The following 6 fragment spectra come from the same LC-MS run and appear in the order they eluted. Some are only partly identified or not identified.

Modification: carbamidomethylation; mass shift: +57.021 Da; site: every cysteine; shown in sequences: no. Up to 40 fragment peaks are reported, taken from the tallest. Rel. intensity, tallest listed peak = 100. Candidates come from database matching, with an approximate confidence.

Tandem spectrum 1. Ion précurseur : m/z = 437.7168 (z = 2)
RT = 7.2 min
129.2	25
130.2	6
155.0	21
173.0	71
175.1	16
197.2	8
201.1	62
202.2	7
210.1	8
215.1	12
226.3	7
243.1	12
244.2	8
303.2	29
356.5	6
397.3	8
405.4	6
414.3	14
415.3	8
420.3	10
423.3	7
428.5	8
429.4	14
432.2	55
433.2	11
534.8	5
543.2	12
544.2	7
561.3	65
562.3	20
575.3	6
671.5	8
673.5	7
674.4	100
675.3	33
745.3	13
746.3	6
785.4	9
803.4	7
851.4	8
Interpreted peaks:
m/z 175.1: y1 +R
m/z 303.2: y3 +GA
m/z 432.2: y4 +E
m/z 561.3: y5 +Q[Deamidated]
m/z 674.4: y6 +L
m/z 803.4: y7 +E
m/z 201.1: b2 +AE
m/z 543.2: y5-H2O
m/z 785.4: y7-H2O
m/z 173.0: a2
m/z 433.2: y4 isotope
m/z 562.3: y5 isotope
m/z 675.3: y6 isotope
Assignment: AELQ[Deamidated]EGAR
Probability: 90%
Source protein: Apolipoprotein A-I (APOA1, P02647)

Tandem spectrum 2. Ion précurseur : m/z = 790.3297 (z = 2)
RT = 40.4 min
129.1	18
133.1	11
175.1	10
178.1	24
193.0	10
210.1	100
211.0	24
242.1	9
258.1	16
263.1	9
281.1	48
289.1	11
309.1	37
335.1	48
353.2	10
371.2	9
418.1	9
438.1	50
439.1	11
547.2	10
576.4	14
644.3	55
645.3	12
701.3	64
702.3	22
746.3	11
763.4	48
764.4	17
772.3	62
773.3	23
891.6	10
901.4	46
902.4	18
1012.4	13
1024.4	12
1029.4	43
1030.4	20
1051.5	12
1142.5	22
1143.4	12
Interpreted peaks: no ion series assigned
Assignment: unknown

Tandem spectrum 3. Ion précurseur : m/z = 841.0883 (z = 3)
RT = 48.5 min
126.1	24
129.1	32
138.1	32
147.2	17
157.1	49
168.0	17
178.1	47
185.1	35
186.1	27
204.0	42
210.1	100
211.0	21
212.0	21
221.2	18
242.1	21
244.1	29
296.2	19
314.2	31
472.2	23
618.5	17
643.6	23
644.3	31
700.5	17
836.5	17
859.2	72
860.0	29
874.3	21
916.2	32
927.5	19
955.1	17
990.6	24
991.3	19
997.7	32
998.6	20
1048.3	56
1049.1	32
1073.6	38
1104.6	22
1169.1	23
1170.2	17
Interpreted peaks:
m/z 147.2: y1 +K
m/z 618.5: y6
m/z 1073.6: y10
m/z 859.2: y16++
m/z 916.2: y17++ +N
m/z 997.7: y18++ +Y
m/z 1048.3: y19++ +T
m/z 1104.6: y20++ +L
m/z 1169.1: y21++ +Q[Deamidated]
m/z 185.1: b2 +AI
m/z 314.2: b3 +Q[Deamidated]
m/z 129.1: y1-H2O
m/z 242.1: y2-H2O
m/z 296.2: b3-H2O
m/z 157.1: a2
Assignment: AIQ[Deamidated]LTYNPDESSKPNMIDAATLK
Probability: 80%

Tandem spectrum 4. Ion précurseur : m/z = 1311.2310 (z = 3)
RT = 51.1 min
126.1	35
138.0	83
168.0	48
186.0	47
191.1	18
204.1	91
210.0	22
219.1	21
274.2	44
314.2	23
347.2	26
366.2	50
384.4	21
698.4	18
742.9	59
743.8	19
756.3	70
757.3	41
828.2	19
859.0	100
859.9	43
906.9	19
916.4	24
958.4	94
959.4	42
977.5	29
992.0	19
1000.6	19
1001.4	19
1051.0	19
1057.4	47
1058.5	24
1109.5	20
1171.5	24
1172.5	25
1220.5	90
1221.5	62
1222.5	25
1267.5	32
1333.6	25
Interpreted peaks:
m/z 756.3: y6
m/z 958.4: y8 +SD
m/z 1057.4: y9 +V
m/z 1220.5: y10 +Y
m/z 1333.6: y11 +I
m/z 219.1: b2 +SM
m/z 347.2: b3 +Q
m/z 906.9: b16-H2O++
m/z 992.0: b18-H2O++
m/z 191.1: a2
m/z 757.3: y6 isotope
m/z 959.4: y8 isotope
m/z 1058.5: y9 isotope
m/z 1221.5: y10 isotope
Assignment: SMQPGSDQNHFCQPTDVAVDPGTGAIYVSDGYCNSR picked at isotope +1
Probability: 90%
Source protein: Peptidyl-glycine alpha-amidating monooxygenase (PAM, P19021)

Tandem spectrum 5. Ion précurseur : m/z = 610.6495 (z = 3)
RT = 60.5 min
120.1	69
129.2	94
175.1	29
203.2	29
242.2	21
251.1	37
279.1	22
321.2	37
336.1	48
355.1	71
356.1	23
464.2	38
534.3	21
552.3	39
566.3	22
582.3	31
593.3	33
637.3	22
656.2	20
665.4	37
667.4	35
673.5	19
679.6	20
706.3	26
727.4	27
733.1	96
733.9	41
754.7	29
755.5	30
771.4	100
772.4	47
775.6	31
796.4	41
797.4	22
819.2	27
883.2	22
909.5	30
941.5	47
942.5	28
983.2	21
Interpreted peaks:
m/z 175.1: y1 +R
m/z 566.3: y4 +EVY
m/z 667.4: y5 +T
m/z 796.4: y6 +Q[Deamidated]
m/z 909.5: y7 +L
m/z 733.1: y12++
m/z 251.1: b2 +HL
m/z 552.3: b5 +DSV
m/z 665.4: b6 +L
m/z 582.3: b10++
m/z 534.3: b5-H2O
m/z 637.3: a6
m/z 797.4: y6 isotope
Assignment: HLDSVLQQLQ[Deamidated]TEVYR
Probability: 99%
Source protein: Insulin-like growth factor-binding protein 6 (IGFBP6, P24592)

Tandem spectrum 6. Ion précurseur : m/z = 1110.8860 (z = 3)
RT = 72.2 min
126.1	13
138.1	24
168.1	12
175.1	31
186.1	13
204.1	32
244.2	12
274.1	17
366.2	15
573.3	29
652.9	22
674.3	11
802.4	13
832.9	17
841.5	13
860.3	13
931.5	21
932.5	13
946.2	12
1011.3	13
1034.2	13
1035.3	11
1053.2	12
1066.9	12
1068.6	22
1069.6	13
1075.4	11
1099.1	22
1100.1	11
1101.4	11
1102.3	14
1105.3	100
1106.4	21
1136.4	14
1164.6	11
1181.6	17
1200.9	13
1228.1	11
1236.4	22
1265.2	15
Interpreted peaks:
m/z 175.1: y1 +R
m/z 573.3: y5
m/z 674.3: y6 +T
m/z 802.4: y7 +K
m/z 931.5: y8 +E
m/z 1068.6: y9 +H
m/z 1181.6: y10 +L
m/z 841.5: y14++
m/z 860.3: b7
m/z 1136.4: b9 +YL
m/z 1075.4: b18++
m/z 1164.6: y10-NH3
m/z 932.5: y8 isotope
m/z 1069.6: y9 isotope
Assignment: RMPCAEDYLSVVLNQLCVLHEKTPVSDR picked at isotope +1
Probability: 40%
Alternative assignments: RMPCAEDYLSVVLN[Deamidated]QLCVLHEKTPVSDR 35%; RMPCAEDYLSVVLNQ[Deamidated]LCVLHEKTPVSDR 10%
Source protein: Albumin (ALB, P02768)

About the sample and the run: The sample under study is from Homo sapiens. The sample: material: cerebrospinal fluid. Cleavage enzyme: trypsin. Data were collected with HCD fragmentation on Orbitrap Fusion Lumos. Low-resolution MS/MS; allow 0.5 m/z on fragment masses.